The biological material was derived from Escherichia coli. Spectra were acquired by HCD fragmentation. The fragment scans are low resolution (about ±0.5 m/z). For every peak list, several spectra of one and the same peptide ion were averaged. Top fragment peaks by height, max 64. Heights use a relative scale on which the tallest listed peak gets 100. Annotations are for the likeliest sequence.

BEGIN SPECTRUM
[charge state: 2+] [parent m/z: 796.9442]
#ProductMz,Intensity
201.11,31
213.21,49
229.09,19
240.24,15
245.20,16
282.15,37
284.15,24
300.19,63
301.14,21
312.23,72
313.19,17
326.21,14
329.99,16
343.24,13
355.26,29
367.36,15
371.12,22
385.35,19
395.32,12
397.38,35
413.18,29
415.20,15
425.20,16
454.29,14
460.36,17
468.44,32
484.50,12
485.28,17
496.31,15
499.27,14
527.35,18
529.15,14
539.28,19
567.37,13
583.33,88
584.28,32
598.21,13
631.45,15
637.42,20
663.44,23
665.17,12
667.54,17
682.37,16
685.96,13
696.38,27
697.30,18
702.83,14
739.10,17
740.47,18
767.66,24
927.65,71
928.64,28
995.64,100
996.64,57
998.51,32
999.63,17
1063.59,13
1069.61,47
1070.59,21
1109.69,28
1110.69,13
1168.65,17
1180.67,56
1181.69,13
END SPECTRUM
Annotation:
995.64  y9
300.19  b3
996.64  y9 13C
1180.67  y11
282.15  b3-H2O
998.51  b10-H2O
201.11  a2
413.18  b4
1109.69  y10
696.38  y6
767.66  y7
385.35  a4
229.09  b2
999.63  b10-H2O 13C
598.21  b6
1110.69  y10 13C
1181.69  y11 13C
395.32  b4-H2O
484.50  b5
Possible peptides:
1. EVAIANPMAL(+6.02)PFVSK, high, 99%
PTMs: a heavy SILAC label on L10
Formula: C67[13C]6H119N17O20S
Calculated monoisotopic mass: 1591.8739 Da
Share of listed intensity explained: 36%
Order not fixed by the main ion series: E1-V2, P7-M8, L10-K15